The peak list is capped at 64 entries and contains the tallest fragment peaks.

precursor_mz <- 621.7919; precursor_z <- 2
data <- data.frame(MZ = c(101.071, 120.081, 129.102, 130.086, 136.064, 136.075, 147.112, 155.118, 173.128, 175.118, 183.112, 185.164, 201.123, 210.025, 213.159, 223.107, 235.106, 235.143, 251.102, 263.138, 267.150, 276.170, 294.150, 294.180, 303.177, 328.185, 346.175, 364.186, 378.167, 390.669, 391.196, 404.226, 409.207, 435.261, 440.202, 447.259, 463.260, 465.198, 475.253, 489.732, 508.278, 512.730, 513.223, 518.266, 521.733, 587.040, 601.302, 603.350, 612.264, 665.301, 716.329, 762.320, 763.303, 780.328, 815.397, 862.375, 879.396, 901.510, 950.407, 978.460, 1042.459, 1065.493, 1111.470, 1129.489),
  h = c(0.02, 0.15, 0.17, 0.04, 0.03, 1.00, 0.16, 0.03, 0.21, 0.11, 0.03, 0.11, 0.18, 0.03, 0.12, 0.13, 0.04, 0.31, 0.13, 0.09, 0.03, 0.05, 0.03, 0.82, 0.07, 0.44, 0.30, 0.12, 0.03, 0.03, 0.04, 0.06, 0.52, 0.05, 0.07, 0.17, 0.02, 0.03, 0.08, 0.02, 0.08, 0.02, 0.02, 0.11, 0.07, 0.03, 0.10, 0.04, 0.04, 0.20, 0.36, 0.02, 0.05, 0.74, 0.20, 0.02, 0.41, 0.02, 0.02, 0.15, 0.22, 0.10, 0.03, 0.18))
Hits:
1) LSYVDM(+15.99)NTQR (very strong, 99%)
Mods: oxidation on M6
Elemental formula: C51H83N15O19S
Theoretical neutral mass: 1241.5710 Da
Precursor error: -1.4 ppm
Cleavages seen: 9 of 9
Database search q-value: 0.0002
Observed mass: 1241.569 Da
Order not fixed by the main ion series: none
Labelled peaks: 136.075 -> Y immonium, 780.328 -> y6, 879.396 -> y7, 716.329 -> y6-CH4SO, 235.143 -> YV-CO internal, 346.175 -> b3-H2O, 1042.459 -> y8, 173.128 -> a2, 665.301 -> y5, 815.397 -> y7-CH4SO, 201.123 -> b2, 1129.489 -> y9, 978.460 -> y8-CH4SO, 223.107 -> SY-CO internal, 251.102 -> SY internal, 364.186 -> b3, 175.118 -> y1, 518.266 -> y4, 601.302 -> y5-CH4SO, 1065.493 -> y9-CH4SO, 263.138 -> YV internal, 440.202 -> y7²⁺, 303.177 -> y2, 521.733 -> y8²⁺, 404.226 -> y3, 763.303 -> y6-NH3, 1111.470 -> y9-H2O, 378.167 -> YVD internal, 465.198 -> SYVD internal, 390.669 -> y6²⁺, 183.112 -> b2-H2O, 513.223 -> y8-NH3²⁺, 489.732 -> y8-CH4SO²⁺, 862.375 -> y7-NH3, 762.320 -> y6-H2O, 101.071 -> Q immonium, 512.730 -> y8-H2O²⁺

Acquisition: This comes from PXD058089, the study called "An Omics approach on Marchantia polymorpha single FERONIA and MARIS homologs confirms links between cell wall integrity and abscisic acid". The sample was prepared from Marchantia polymorpha. Sample conditions: run type: fraction series; material: thallus with rhizoids; pooled conditions: Tak-1, Tak-2, Mpfer-1, Mpmri-1; extract: strong cation exchange fractionation; fraction: SCX fraction 5. Proteins were proteolysed with trypsin. Setup: Q Exactive Plus, HCD.